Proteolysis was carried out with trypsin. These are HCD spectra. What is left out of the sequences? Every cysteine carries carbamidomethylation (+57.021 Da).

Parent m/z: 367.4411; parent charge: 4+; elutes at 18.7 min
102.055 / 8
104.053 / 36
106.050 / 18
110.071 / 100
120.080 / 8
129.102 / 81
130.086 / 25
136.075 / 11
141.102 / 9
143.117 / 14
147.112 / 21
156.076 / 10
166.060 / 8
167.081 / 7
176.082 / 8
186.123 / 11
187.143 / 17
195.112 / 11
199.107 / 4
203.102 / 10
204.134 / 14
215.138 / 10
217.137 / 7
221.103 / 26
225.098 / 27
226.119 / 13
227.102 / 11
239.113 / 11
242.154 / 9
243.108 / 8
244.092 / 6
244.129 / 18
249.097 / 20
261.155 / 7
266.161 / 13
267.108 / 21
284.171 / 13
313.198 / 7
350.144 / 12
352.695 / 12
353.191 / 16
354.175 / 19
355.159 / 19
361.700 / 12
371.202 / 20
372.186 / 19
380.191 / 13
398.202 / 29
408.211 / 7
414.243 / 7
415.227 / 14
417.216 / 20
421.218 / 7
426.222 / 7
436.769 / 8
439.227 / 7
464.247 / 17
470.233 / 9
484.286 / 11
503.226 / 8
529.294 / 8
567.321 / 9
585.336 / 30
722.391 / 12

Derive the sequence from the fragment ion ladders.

Converting the precursor at m/z 367.4411 (4+) to neutral mass gives 1465.735 Da.

y ions: C-terminus first, starting mass water plus a proton (19.018):
y1 147.112: +128.094 = K
y2 284.171: +137.059 = H
y3 371.202: +87.031 = S
y4 484.286: +113.084 = L/I
y5 585.336: +101.050 = T
y6 722.391: +137.055 = H
Interval from the last y ion to the full peptide (MH+): 744.35 = a gap (residues unknown)

b ladder, starting at 1.007 for a proton, read from the N-terminus:
b2 244.129: +243.122 = a gap that may be D + K, or R + S (this step gives no order)
b3 372.186: +128.057 = Q
b4 503.226: +131.040 = M

From b 503.226, y 722.391 and the neutral mass: 242.13 = a gap that may be E + L/I, or K + N (this step gives no order)

Together the steps give [243.122]QM[242.13]HTLSHK, with each open stretch written as its mass. Mass does not tell L from I, so L stands for either.

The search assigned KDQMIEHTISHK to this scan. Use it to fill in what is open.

- KD: calculated 243.122, observed 243.122
- IE: calculated 242.127, observed 242.13
Peptide mass: 1465.735 Da (calculated).

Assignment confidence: firm
Explained peaks:
- 102.055: E immonium
- 104.053: M immonium
- 110.071: H immonium
- 129.102: y1-18
- 130.086: y1-17
- 147.112: y1
- 187.143: internal TI-28
- 215.138: internal TI
- 221.103: internal HT-18
- 225.098: internal SH
- 226.119: b2-18
- 227.102: b2-17
- 239.113: internal HT
- 244.092: internal DQ
- 244.129: b2
- 249.097: internal EH-18
- 266.161: y2-18
- 267.108: internal EH
- 284.171: y2
- 352.695: y6-18(2+)
- 353.191: y3-18
- 354.175: b3-18
- 355.159: b3-17
- 361.700: y6(2+)
- 371.202: y3
- 372.186: b3
- 380.191: internal IEH
- 417.216: y7-18(2+)
- 426.222: y7(2+)
- 439.227: internal HTIS
- 484.286: y4
- 503.226: b4
- 567.321: y5-18
- 585.336: y5
- 722.391: y6